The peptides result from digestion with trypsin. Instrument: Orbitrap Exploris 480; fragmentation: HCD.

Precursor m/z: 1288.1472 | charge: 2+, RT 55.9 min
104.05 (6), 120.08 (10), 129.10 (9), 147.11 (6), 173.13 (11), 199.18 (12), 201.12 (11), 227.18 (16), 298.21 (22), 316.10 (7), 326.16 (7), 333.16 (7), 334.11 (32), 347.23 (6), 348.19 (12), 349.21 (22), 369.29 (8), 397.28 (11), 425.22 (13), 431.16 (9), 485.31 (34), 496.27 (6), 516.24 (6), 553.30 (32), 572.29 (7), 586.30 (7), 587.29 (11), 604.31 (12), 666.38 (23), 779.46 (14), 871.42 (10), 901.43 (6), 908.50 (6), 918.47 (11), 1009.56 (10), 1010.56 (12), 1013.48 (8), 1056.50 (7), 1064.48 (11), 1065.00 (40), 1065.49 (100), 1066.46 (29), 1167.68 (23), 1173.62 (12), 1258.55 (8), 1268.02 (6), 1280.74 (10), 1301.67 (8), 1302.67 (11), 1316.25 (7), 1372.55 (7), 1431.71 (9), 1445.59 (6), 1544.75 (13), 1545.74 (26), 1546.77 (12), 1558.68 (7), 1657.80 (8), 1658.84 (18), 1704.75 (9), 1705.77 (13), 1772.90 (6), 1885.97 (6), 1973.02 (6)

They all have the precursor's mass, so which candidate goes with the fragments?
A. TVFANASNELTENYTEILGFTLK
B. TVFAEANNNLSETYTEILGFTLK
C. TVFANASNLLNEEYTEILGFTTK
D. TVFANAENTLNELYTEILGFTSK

TVFANASNLLNEEYTEILGFTTK (C). Matched ions (b and y): 4 for A, 3 for B, 14 for C and 4 for D.

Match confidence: 99%
Labelled peaks:
y(1) 147.11
y(3) 349.21
y(4) 496.27
y(5) 553.30
y(6) 666.38
y(7) 779.46
y(8) 908.50
y(9) 1009.56
y(11) 1301.67
y(13) 1544.75
b(2) 201.12
b(3) 348.19
b(6) 604.31
b(9) 918.47
y(1)-H2O 129.10
b(5)-NH3 516.24
b(6)-H2O 586.30
b(9)-NH3 901.43
a(2) 173.13
internal FAN 333.16
immonium F 120.08
y(9) isotope 1010.56
y(11) isotope 1302.67